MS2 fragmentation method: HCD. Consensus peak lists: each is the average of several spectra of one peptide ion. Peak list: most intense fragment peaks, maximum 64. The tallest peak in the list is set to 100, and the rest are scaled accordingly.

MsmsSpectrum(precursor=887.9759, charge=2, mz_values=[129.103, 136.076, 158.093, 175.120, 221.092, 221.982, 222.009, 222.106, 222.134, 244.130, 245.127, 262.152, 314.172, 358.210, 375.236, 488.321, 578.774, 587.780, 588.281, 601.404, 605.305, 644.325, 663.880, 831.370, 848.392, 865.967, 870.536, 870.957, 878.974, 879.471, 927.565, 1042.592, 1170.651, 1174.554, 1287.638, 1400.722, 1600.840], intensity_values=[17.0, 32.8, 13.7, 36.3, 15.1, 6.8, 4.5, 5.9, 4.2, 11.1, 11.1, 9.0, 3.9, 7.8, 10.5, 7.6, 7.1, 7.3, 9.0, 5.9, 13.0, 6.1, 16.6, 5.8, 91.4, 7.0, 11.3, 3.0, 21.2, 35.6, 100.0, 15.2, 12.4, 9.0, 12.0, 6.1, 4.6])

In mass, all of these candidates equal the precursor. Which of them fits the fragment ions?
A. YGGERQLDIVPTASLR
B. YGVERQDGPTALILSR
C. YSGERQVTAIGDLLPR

B
Matched b and y ion counts: 5 for A, 19 for B and 2 for C.

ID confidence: 99%
Peak annotations: 136.08 = imm(Y); 158.09 = y1-NH3; 175.12 = y1; 221.09 = b2; 245.13 = y2-NH3; 262.15 = y2; 358.21 = y3-NH3; 375.24 = y3; 488.32 = y4; 578.77 = b11-H2O++; 587.78 = b11++; 588.28 = b5-NH3; 601.40 = y5; 605.31 = b5; 644.33 = b12++; 663.88 = y12++; 831.37 = b7-NH3; 848.39 = b7; 870.54 = y8; 878.97 = parent-H2O++; 879.47 = parent-NH3++; 927.57 = y9; 1042.59 = y10; 1170.65 = y11; 1174.55 = b11; 1287.64 = b12; 1400.72 = b13; 1600.84 = b15